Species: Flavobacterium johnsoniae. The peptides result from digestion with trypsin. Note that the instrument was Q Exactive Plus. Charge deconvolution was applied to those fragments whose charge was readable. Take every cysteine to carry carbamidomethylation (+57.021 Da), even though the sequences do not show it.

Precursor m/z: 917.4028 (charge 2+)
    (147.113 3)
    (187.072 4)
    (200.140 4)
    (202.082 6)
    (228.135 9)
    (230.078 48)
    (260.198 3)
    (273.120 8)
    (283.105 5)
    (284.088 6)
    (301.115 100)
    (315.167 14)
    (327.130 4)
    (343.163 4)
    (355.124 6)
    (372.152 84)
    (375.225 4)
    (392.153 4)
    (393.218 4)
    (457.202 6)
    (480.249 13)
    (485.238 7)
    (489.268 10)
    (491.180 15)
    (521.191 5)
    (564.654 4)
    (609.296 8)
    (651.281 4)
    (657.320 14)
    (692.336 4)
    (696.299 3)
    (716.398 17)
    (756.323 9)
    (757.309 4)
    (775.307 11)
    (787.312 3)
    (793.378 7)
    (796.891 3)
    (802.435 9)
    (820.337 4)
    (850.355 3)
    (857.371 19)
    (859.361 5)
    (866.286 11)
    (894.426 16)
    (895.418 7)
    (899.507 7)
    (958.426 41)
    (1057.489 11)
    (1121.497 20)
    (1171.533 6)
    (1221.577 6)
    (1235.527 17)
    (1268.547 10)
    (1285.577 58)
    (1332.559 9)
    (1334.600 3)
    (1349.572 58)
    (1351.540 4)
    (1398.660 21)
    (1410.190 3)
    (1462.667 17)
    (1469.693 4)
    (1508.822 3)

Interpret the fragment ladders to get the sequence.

A precursor at m/z 917.4028 with charge 2+ means a neutral mass of 1832.791 Da.

y ladder as read from the C-terminus, with water plus a proton (19.018) as the base:
y1 147.113: +128.095 = K
y3 393.218: +246.105 = possibly M(+15.99) + V (order not shown)
y4 480.249: +87.031 = S
y5 609.296: +129.047 = E
y6 756.323: +147.027 = M(+15.99)
y7 857.371: +101.048 = T
y8 958.426: +101.055 = T
y9 1121.497: +163.071 = Y
y10 1235.527: +114.030 = N
y11 1349.572: +114.045 = N
y12 1462.667: +113.095 = L/I
Subtracting the last y ion from MH+: 371.13 = an unassigned stretch

b ions: N-terminus first, starting mass one proton (1.007):
b2 230.078: +229.071 = possibly D + N (order not shown)
b3 301.115: +71.037 = A
b4 372.152: +71.037 = A
b5 485.238: +113.086 = L/I

Partial sequence: {229.071}AALNNYTTM[+15.9949]ES{246.105}K. Any L could be I.

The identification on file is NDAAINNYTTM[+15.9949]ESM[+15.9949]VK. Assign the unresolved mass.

ND accounts for the 229.071 gap (calc. 229.070).
M[+15.9949]V accounts for the 246.105 gap (calc. 246.104).
Whole peptide: calculated 1832.792 Da, measured 1832.791.

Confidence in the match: very strong, 99%
Explained peaks:
301.115 → b3
372.152 → b4
1285.577 → y11-CH4SO
1349.572 → y11
230.078 → b2
958.426 → y8
1398.660 → y12-CH4SO
1121.497 → y9
857.371 → y7
1235.527 → y10
1462.667 → y12
894.426 → y8-CH4SO
480.249 → y4
1057.489 → y9-CH4SO
1332.559 → y11-NH3
756.323 → y6
228.135 → int(IN)
609.296 → y5
273.120 → a3
793.378 → y7-CH4SO
485.238 → b5
355.124 → b4-NH3
284.088 → b3-NH3
1171.533 → y10-CH4SO
202.082 → a2
859.361 → b8-NH3
283.105 → b3-H2O
393.218 → y3
1469.693 → y13-CH4SO
187.072 → int(DA)
200.140 → int(IN-CO)
696.299 → b7-NH3
147.113 → y1